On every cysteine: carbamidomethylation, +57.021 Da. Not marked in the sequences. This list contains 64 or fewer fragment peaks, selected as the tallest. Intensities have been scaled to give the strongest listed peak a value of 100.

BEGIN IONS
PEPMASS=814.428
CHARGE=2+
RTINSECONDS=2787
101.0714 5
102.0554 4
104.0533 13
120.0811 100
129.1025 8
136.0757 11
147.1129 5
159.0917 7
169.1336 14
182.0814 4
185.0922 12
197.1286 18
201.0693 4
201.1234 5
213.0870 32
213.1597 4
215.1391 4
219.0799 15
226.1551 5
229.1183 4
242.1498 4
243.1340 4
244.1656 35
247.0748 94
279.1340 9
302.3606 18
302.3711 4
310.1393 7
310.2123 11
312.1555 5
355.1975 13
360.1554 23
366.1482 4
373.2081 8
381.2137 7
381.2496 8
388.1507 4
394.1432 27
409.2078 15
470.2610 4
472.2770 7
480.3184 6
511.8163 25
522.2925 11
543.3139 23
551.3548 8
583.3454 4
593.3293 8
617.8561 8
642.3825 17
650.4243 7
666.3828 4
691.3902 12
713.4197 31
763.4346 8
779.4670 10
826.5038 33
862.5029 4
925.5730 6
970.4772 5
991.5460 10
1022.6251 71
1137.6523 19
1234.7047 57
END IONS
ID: MDFPDPVIAVAVEPK
Confidence: near certain, 99%
Modifications: none; Backbone bonds with an ion: 13 of 14; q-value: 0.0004; Protein: Elongation factor G (fusA, Q5ZYP6); Protein positions: 405-419; Measured neutral mass: 1626.841 Da
Ions assigned: 120.0811 is immonium F; 247.0748 is b2; 1022.6251 is y10; 1234.7047 is y12; 244.1656 is y2; 826.5038 is y8; 213.0870 is internal PD; 713.4197 is y7; 394.1432 is b3; 511.8163 is y10 2+; 543.3139 is y5; 360.1554 is internal DFP; 1137.6523 is y11; 197.1286 is internal PV; 642.3825 is y6; 219.0799 is a2; 409.2078 is internal PDPV; 169.1336 is internal PV-CO; 104.0533 is immonium M; 355.1975 is y3-H2O; 691.3902 is y13 2+; 185.0922 is internal PD-CO; 310.2123 is internal PVI; 522.2925 is internal PDPVI; 373.2081 is y3; 129.1025 is y1-H2O; 593.3293 is internal PDPVIA; 617.8561 is y12 2+; 381.2496 is internal PVIA; 551.3548 is internal PVIAVA; 472.2770 is y4; 310.1393 is internal PDP; 925.5730 is y9; 480.3184 is internal PVIAV; 312.1555 is internal DPV; 147.1129 is y1; 226.1551 is y2-H2O; 201.1234 is internal VE-CO; 102.0554 is immonium E; 229.1183 is internal VE; 366.1482 is a3; 213.1597 is internal VI; 242.1498 is internal AVA

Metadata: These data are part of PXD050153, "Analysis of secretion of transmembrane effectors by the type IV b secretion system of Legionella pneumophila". The sample comes from Legionella pneumophila. The proteins had been digested by trypsin. Instrument: Q Exactive, HCD.